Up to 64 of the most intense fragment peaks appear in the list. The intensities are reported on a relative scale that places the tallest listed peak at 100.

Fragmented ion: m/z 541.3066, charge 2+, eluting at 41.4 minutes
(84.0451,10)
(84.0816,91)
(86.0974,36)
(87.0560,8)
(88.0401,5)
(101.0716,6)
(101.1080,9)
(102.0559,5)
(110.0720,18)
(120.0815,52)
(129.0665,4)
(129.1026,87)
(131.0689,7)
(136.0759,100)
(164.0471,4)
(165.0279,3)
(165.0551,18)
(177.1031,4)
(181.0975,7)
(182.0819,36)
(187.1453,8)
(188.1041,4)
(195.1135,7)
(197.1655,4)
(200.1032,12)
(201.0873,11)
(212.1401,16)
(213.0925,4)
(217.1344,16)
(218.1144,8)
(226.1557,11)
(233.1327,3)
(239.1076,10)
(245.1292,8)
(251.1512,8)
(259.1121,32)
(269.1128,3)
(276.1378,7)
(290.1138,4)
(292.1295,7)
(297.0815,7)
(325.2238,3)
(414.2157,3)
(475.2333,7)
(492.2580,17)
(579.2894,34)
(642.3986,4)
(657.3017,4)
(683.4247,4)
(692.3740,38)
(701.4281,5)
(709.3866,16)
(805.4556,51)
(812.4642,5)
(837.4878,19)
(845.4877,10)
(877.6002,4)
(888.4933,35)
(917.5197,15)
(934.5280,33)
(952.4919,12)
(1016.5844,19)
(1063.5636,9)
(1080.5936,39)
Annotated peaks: 218.11 y2 +QA; 709.39 y6; 837.49 y7 +K; 934.53 y8 +P; 245.13 b2 +FP; 701.43 b6; 200.10 y2-H2O; 201.09 y2-NH3; 692.37 y6-NH3; 917.52 y8-NH3; 683.42 b6-H2O; 217.13 a2; 84.05 immonium Q-NH3; 84.08 immonium K-NH3; 86.10 immonium L/I; 101.07 immonium Q; 101.11 immonium K; 120.08 immonium F; 136.08 immonium Y
First choice: FPKSKIYQA
Confidence: 0.99
Formula: C52H80N12O13
Theoretical neutral mass: 1080.5968 Da
Explained intensity: 45%
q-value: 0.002
Source protein: Dynein axonemal assembly factor 9 (DNAAF9, Q5TEA3)
Taxon: Homo sapiens
Probable second peptide in the scan: KM[Oxidation]IISPGRY [z=2] - 182.08 y1; 276.14 b2; 492.26 y4; 579.29 y5; 805.46 y7; 952.49 y8

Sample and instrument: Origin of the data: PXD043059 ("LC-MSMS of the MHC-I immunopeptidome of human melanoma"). Species sampled: Homo sapiens. Sample details: extract: MHC class I immunoprecipitated peptides. Digestion: none; peptides measured without protease treatment. The instrument was orbitrap.